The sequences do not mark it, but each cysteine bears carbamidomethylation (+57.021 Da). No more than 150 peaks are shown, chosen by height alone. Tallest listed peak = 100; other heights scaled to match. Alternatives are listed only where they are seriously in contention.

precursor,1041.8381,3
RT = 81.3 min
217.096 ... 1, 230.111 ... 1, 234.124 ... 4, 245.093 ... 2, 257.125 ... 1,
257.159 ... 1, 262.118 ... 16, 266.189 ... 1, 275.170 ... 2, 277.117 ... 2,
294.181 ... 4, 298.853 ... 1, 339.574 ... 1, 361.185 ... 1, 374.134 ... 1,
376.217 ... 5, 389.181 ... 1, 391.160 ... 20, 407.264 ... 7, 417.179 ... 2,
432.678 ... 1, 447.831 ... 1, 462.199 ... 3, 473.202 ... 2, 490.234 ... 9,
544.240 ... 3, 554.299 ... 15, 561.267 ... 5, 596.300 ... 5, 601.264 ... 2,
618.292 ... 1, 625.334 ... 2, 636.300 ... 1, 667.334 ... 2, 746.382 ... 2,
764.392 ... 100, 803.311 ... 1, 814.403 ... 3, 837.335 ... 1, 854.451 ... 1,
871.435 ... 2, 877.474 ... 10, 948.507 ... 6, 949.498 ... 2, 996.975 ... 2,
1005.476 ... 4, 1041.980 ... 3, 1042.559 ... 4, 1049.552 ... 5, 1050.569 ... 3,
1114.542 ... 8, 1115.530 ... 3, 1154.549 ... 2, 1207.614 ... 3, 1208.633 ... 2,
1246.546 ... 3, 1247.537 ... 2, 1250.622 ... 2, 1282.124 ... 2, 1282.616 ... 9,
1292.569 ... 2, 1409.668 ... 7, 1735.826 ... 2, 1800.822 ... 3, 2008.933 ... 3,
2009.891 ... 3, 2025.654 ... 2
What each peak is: y2 +QK 275.170, y3 +T 376.217, y5 +GY 596.300, y6 +A 667.334, y7 +P 764.392, y8 +I 877.474, y9 +A 948.507, y10 +T 1049.552, y12 +GT 1207.614, y14 +SD 1409.668, y20 2+ 1005.476, y25 2+ 1282.124, b2 +NF 262.118, b3 +E 391.160, b4 +V 490.234, b5 +A 561.267, b8 +PPV 854.451, b10 +LM(+15.99) 1114.542, y2-H2O 257.159, y7-H2O 746.382, y20-NH3 2+ 996.975, b2-NH3 245.093, b3-NH3 374.134, b4-NH3 473.202, b5-NH3 544.240, b9-H2O 949.498, a2 234.124, TQ internal 230.111, FE internal 277.117, PPV internal 294.181, YGPA internal 389.181, PPVL internal 407.264, PPVLM(+15.99) internal 554.299
Assignment: NFEVAPPVLM(+15.99)PYGPADSDGTTAIPAGYTQK
Confidence: almost certain, 99%
Mods: oxidation on M10 | Formula: C140H211N33O46S | Theoretical neutral mass: 3122.4907 Da | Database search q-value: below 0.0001 | Organism: Sordaria macrospora | Neutral mass: 3122.492 Da

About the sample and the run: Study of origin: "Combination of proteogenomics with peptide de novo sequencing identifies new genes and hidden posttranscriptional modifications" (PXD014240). The sample was obtained from Sordaria macrospora. Conditions of this sample: strain: R19027 (wild type); genotype: wild type; genome: PRJNA391581; material: mycelium; time: 7 days; medium: BMM liquid medium; method: trypsin digestion, pH 8. Digestion was done with trypsin.